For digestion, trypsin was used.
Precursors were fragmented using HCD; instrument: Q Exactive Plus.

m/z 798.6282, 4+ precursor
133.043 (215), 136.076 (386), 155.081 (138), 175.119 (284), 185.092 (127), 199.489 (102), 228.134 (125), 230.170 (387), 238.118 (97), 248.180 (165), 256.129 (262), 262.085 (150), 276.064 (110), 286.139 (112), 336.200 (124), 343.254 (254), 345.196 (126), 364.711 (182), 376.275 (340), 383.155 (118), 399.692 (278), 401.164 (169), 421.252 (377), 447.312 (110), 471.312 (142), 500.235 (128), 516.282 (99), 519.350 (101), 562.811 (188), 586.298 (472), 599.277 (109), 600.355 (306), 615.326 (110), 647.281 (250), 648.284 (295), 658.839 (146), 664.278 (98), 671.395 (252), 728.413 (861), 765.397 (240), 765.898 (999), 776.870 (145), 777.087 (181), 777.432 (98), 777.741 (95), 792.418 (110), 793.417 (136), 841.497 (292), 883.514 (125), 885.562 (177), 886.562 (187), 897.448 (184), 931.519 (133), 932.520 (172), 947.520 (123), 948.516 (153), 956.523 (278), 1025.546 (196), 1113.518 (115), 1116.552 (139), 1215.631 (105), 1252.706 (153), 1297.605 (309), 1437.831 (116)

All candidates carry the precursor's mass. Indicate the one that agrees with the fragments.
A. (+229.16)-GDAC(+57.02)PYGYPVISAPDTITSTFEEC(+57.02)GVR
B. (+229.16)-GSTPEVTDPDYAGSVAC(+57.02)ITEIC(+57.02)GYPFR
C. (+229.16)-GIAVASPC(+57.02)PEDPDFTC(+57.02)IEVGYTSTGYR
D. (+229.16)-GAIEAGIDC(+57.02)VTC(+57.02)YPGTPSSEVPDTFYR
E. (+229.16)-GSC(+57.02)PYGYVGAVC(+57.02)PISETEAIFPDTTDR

Answer: D
Matched b and y ions: 1 for A, 1 for B, 2 for C, 15 for D and 2 for E.

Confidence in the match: very high, 99%
Marked peaks: 133.043 imm. C(cam) | 136.076 imm. Y | 175.119 y1 | 230.170 whole tag | 238.118 internal PGT-H2O | 256.129 internal PGT | 286.139 internal GID | 399.692 y6^2 | 401.164 internal PSSE | 471.312 b3 | 500.235 internal PSSEV | 586.298 y4 | 600.355 b4 | 671.395 b5 | 728.413 b6 | 776.870 y14^2 | 841.497 b7 | 897.448 y7 | 956.523 b8 | 1113.518 y9 | 1116.552 b9 | 1215.631 b10 | 1297.605 y11